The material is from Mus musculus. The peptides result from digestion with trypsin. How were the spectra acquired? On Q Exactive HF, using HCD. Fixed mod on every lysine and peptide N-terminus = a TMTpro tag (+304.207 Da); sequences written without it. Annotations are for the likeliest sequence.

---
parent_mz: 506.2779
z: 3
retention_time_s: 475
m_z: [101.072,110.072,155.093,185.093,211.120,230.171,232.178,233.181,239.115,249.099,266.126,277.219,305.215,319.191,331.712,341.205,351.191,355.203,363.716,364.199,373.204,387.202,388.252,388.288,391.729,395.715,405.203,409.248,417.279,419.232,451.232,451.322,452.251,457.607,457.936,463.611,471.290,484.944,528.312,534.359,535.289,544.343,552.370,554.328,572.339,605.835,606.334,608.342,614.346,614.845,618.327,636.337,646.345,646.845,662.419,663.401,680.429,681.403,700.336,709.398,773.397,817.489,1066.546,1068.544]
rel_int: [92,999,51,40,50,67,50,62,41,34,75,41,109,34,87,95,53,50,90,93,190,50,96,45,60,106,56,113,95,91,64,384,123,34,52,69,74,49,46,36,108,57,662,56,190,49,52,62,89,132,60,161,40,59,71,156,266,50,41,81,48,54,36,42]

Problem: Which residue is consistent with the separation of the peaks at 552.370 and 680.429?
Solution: A gap of 128.059 fits glutamine (Q), residue mass 128.059.

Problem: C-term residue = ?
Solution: K = lysine.

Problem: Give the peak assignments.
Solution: imm(H) 110.072; y2 552.370; y1 451.322; y3 680.429; b3-CH4SO 636.337; y3-NH3 663.401; b1 452.251; y4(2+) 409.248; intact tag 305.215; b2-CH4SO 535.289; imm(Q) 101.072; y3-H2O(2+) 331.712; int HQ 266.126; y3-H2O 662.419; y4 817.489; int TH-CO 211.120; parent-CH4SO(3+) 484.944; b4-CH4SO 773.397; int TH 239.115; b3 700.336; y2-H2O 534.359

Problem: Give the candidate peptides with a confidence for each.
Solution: M[Oxidation]M[Oxidation]THQTK - high

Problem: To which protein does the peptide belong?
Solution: NADH-ubiquinone oxidoreductase chain 2 (mt-Nd2, P03893), residues 313 to 319 (not unique: other genes encoding it, 1).

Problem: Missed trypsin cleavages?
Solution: No.